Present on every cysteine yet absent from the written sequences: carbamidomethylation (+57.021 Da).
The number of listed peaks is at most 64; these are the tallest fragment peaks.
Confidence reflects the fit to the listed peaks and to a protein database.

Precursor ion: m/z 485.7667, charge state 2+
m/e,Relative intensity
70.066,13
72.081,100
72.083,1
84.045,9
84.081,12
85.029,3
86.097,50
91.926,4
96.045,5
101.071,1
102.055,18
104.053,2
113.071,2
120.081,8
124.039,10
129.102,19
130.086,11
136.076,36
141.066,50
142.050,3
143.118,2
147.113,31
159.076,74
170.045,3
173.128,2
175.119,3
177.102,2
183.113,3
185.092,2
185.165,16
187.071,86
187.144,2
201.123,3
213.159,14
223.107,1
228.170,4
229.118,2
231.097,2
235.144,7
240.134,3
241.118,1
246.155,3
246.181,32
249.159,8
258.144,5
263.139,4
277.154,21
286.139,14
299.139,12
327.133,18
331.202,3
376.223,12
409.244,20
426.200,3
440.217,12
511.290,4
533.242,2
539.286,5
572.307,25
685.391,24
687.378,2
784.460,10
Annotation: 147.113 -> y1 +K, 246.181 -> y2 +V, 409.244 -> y3 +Y, 572.307 -> y4 +Y, 685.391 -> y5 +L, 784.460 -> y6 +V, 187.071 -> b2 +GE, 286.139 -> b3 +V, 129.102 -> y1-H2O, 130.086 -> y1-NH3, 228.170 -> y2-H2O, 159.076 -> a2, 258.144 -> a3, 185.165 -> internal-VL-CO, 201.123 -> internal-EV-CO, 213.159 -> internal-VL, 229.118 -> internal-EV, 235.144 -> internal-YV-CO, 249.159 -> internal-LY-CO, 263.139 -> internal-YV, 277.154 -> internal-LY, 299.139 -> internal-YY-CO, 327.133 -> internal-YY, 376.223 -> internal-VLY, 426.200 -> internal-YYV, 440.217 -> internal-LYY, 539.286 -> internal-VLYY, 72.081 -> Imm-V, 84.045 -> Imm-E-H2O, 84.081 -> Imm-K-NH3, 86.097 -> Imm-L/I, 102.055 -> Imm-E, 136.076 -> Imm-Y
Best candidate: GEVLYYVK [99%]
Modifications: none
Formula: C47H71N9O13
Monoisotopic mass: 969.5171 Da
Precursor error: +1.8 ppm
Explained intensity: 83%
Bonds covered: 6 of 7
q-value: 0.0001
Protein: NADH-ubiquinone oxidoreductase chain 49kDa (Cthe_3020, A3DJT7)
Residues: 301-308

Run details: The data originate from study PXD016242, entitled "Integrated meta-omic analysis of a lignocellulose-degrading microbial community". Cleavage enzyme: trypsin. Mass spectrometer Q Exactive, fragmentation HCD.